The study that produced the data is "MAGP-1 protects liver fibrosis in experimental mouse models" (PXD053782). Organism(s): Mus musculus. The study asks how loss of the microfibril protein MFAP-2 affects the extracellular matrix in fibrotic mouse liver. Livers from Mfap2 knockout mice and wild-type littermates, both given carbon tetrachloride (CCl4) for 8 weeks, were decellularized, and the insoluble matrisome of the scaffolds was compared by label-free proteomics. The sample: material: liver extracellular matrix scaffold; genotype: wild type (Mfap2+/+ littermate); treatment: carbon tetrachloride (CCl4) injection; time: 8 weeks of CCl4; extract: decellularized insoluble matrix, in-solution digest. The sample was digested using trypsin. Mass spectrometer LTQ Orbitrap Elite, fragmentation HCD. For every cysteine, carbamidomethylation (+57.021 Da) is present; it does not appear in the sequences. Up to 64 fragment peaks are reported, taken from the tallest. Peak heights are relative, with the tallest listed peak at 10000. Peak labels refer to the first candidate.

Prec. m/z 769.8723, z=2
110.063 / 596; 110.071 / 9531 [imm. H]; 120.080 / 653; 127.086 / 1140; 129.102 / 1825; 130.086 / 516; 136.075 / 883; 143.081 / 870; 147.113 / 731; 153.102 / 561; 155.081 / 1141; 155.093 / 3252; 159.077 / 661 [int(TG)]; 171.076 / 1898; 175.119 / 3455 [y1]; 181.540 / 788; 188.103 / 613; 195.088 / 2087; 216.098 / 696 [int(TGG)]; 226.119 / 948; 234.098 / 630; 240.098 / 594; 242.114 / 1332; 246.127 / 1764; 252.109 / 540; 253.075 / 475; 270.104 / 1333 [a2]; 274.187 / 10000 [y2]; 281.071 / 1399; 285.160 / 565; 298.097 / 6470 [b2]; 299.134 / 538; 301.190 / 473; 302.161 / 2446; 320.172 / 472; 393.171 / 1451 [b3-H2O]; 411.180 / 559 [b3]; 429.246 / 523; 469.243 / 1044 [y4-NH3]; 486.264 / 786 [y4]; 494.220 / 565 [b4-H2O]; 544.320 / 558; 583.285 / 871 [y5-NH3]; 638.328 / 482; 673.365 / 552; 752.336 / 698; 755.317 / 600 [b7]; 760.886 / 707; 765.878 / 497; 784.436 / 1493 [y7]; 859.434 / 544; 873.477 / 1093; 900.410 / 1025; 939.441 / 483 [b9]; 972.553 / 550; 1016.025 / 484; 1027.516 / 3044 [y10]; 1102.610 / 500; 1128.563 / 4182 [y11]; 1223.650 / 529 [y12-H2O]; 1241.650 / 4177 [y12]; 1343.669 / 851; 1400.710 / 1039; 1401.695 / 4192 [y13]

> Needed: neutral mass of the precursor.
Neutral mass = 2 × (m/z − 1.00728) = 1537.730 Da.

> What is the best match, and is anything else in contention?
HCLTGGEALNPDVR [firm, 99%]

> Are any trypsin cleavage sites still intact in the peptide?
Zero missed sites.

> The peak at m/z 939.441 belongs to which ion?
m/z 939.441 is b9: the first 9 residues (HCLTGGEAL), charge 1+.